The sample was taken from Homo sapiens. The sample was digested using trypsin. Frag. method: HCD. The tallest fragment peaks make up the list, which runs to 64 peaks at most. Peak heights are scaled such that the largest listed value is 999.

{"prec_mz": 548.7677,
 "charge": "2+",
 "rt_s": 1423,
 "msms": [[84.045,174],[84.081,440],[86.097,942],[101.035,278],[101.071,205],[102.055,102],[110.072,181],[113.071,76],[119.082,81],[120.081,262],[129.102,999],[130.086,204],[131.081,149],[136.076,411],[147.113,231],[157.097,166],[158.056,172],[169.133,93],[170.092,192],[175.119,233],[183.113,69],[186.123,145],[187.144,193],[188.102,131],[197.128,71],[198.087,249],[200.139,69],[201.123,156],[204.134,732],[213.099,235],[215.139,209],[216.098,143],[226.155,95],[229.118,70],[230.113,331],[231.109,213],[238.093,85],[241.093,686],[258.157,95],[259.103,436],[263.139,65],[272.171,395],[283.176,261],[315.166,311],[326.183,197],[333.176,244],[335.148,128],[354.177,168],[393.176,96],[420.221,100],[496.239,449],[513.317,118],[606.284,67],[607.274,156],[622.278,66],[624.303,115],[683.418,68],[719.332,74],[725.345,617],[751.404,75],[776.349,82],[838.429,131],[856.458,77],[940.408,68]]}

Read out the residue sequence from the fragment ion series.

A precursor at m/z 548.7677 with charge 2+ means a neutral mass of 1095.521 Da.

Series: y; read from: C-terminus; start: water plus a proton (19.018):
y1 147.113: +128.095 = K
y2 204.134: +57.021 = G
y3 333.176: +129.042 = E
y4 496.239: +163.063 = Y
y5 624.303: +128.064 = Q
y6 725.345: +101.042 = T
y7 838.429: +113.084 = L/I
Final y -> MH+: 258.10 = tentatively E + E

The b-ion series, read from the N-terminus, with a start of 1.007 (one proton):
b1 101.035: +100.028 = G with the terminal +43.01
b2 158.056: +57.021 = G
b3 259.103: +101.047 = T

The sequence assigned to this spectrum is (+43.01)-GGTLTQYEGK, and its computed mass is 1095.520 Da. Caveat: nothing in these steps tells L from I.

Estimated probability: 99%
Labelled peaks: 84.045 -> imm. E-H2O, 84.081 -> imm. K-NH3, 86.097 -> imm. L/I, 101.035 -> b1, 101.071 -> imm. Q, 102.055 -> imm. E, 129.102 -> y1-H2O, 130.086 -> y1-NH3, 136.076 -> imm. Y, 147.113 -> y1, 158.056 -> b2, 186.123 -> y2-H2O, 187.144 -> internal-TL-CO, 197.128 -> internal-TL-H2O, 204.134 -> y2, 215.139 -> internal-TL, 230.113 -> internal-TQ, 231.109 -> a3, 241.093 -> b3-H2O, 259.103 -> b3, 315.166 -> y3-H2O, 333.176 -> y3, 354.177 -> b4-H2O, 393.176 -> internal-TQY, 496.239 -> y4, 606.284 -> y5-H2O, 607.274 -> y5-NH3, 624.303 -> y5, 725.345 -> y6, 838.429 -> y7